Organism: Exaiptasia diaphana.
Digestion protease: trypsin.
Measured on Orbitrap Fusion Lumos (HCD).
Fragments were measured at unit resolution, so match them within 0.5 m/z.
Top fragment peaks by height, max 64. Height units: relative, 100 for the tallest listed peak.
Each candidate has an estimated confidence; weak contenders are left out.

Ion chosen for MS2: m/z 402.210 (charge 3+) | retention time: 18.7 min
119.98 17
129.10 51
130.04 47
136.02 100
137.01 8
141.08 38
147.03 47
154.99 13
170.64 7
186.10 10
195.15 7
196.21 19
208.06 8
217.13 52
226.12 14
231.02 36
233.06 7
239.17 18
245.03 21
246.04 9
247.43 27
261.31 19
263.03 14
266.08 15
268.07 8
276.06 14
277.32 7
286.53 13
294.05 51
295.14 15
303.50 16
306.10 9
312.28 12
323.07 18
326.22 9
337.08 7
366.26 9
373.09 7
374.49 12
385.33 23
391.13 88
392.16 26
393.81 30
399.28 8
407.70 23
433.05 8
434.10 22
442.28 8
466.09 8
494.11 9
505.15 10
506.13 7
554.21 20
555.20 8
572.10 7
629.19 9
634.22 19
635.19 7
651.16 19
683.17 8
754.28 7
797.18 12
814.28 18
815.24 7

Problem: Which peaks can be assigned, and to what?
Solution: 147.03 = y1 +K | 294.05 = y2 +F | 391.13 = y3 +P | 196.21 = y3++ | 554.21 = y4 +Y | 683.17 = y5 +E | 754.28 = y6 +A | 186.10 = b1 +[Carbamidomethyl]-K | 323.07 = b2 +H | 226.12 = b3++ +Q | 651.16 = b5 +AE | 326.22 = b5++ | 814.28 = b6 +Y | 407.70 = b6++ | 129.10 = y1-H2O | 276.06 = y2-H2O | 373.09 = y3-H2O | 306.10 = b2-NH3 | 434.10 = b3-NH3 | 119.98 = imm. F | 136.02 = imm. Y | 392.16 = y3 M+1 | 555.20 = y4 M+1 | 815.24 = b6 M+1

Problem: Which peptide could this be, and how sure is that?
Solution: [Carbamidomethyl]-KHQAEYPFK
Confidence in the match: strong, 85%
Next best: none

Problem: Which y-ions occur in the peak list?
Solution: y1, y2, y3, y4, y5 and y6.

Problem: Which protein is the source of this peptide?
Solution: ZP domain-containing protein (A0A913X4J0), residues 115 to 123.

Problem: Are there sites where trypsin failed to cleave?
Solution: 1, namely after K1.